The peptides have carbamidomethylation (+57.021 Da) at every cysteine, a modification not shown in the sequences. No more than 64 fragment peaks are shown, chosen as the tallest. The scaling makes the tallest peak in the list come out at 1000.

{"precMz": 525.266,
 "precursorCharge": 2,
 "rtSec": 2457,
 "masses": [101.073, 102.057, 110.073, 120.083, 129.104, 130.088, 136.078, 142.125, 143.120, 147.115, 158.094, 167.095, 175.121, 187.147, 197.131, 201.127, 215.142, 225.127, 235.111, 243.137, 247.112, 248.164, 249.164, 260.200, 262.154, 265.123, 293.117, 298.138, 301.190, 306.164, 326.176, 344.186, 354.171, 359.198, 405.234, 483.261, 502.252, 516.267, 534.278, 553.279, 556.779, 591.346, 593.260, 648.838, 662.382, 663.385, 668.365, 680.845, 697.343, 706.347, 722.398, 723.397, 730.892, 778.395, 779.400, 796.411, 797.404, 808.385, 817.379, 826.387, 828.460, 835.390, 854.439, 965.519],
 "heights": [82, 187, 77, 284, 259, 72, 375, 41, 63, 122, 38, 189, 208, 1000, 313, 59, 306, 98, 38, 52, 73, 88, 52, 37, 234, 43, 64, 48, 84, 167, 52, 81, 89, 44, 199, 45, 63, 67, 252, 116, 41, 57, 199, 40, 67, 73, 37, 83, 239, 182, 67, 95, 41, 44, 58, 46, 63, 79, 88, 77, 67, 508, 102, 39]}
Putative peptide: TIEISEDSR
Posterior probability: 0.99
Modifications: none
Formula: C42H72N12O19
Calculated monoisotopic mass: 1048.5037 Da
Intensity explained: 42%
Backbone bonds with an ion: 5 of 8
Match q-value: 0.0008
Organism: Brochothrix thermosphacta
Measured neutral mass: 1048.517 Da
Residues the ladder does not order: T1-I2, S5-D7
Peak annotations: Imm-E at 102.057, y1-NH3 at 158.094, y1 at 175.121, a2 at 187.147, b2-H2O at 197.131, b2 at 215.142, y2 at 262.154, b3-H2O at 326.176, b3 at 344.186, y5 at 593.260, y6 at 706.347, y7-H2O at 817.379, y7 at 835.390

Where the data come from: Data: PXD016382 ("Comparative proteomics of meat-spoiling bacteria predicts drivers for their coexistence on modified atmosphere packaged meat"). Sample details: material: bacterial cells; medium: meat simulation medium; time: exponential growth phase. The protease here was trypsin. Which instrument and fragmentation? Q Exactive HF-X and HCD.